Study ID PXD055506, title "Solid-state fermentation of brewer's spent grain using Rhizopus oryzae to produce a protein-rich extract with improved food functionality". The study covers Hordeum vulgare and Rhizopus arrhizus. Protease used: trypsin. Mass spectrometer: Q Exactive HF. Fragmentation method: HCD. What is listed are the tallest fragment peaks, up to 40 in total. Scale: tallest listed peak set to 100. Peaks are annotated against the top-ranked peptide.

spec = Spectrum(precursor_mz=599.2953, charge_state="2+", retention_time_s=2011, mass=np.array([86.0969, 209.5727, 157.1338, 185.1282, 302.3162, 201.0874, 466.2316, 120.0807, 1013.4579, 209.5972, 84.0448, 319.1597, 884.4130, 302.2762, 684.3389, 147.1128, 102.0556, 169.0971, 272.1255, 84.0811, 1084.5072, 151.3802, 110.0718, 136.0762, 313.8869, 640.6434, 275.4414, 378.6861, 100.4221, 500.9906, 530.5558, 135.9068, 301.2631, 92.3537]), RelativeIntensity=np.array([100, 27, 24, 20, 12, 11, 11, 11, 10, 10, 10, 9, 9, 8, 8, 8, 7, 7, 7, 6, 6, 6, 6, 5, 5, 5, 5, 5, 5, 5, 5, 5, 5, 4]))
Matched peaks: 86.0969 imm(L/I) | 157.1338 a2+ | 185.1282 b2+ | 201.0874 internal-AE | 466.2316 y4+ | 120.0807 imm(F) | 1013.4579 y9+ | 84.0448 imm(E-H2O) | 319.1597 y3+ | 884.4130 y8+ | 684.3389 y6+ | 147.1128 y1+ | 102.0556 imm(E) | 272.1255 internal-AEA | 84.0811 imm(K-NH3) | 1084.5072 y10+
Call: IAEAEAFFGDK, 99%
Theoretical neutral mass: 1196.5714 Da
Mass error: +3.9 ppm
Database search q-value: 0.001
Observed mass: 1196.576 Da